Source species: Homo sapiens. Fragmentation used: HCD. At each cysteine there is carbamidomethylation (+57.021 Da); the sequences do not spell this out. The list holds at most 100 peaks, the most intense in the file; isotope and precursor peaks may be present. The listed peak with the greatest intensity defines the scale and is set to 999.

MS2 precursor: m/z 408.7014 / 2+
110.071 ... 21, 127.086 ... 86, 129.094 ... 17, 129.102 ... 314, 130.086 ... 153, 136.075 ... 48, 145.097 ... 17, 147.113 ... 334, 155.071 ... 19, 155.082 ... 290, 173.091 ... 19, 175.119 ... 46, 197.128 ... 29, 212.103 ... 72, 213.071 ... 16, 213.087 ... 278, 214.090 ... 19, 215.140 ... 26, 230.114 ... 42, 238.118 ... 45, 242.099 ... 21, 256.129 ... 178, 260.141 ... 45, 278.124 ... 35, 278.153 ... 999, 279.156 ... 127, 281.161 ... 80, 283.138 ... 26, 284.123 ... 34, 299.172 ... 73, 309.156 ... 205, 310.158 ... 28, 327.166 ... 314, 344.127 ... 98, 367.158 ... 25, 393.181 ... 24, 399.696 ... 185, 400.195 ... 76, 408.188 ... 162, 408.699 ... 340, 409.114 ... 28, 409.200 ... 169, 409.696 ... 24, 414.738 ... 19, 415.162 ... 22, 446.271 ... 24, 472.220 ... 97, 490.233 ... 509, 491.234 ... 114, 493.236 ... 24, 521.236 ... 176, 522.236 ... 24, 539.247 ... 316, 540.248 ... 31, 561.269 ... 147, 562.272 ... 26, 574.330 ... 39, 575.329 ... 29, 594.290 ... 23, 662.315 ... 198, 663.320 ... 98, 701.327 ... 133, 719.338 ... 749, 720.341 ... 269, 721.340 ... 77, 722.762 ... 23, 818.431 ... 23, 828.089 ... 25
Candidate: PGTAPDMK 0.99
Modified residues: none | Molecular formula: C34H57N9O12S | Precursor error: +4.3 ppm | Explained intensity: 90% | Backbone bonds with an ion: 7 of 7 | Species: Homo sapiens
Assignments:
127.086  a_2
129.102  y_1-H2O
130.086  y_1-NH3
145.097  int. TA-CO
147.113  y_1
155.082  b_2
173.091  int. TA
212.103  int. GTA-H2O
213.087  int. PD
214.090  int. PD 13C
230.114  int. GTA
238.118  b_3-H2O
256.129  b_3
260.141  y_2-H2O
278.153  y_2
279.156  y_2 13C
284.123  int. APD
299.172  a_4
309.156  b_4-H2O
310.158  b_4-H2O 13C
327.166  b_4
344.127  int. PDM
393.181  y_3
399.696  p-H2O++
400.195  p-H2O++ 13C
408.699  p++
409.200  p++ 13C
415.162  int. APDM
472.220  y_4-H2O
490.233  y_4
491.234  y_4 13C
521.236  b_6-H2O
522.236  b_6-H2O 13C
539.247  b_6
540.248  b_6 13C
561.269  y_5
562.272  y_5 13C
662.315  y_6
663.320  y_6 13C
701.327  y_7-H2O
719.338  y_7
720.341  y_7 13C
721.340  y_7 13C2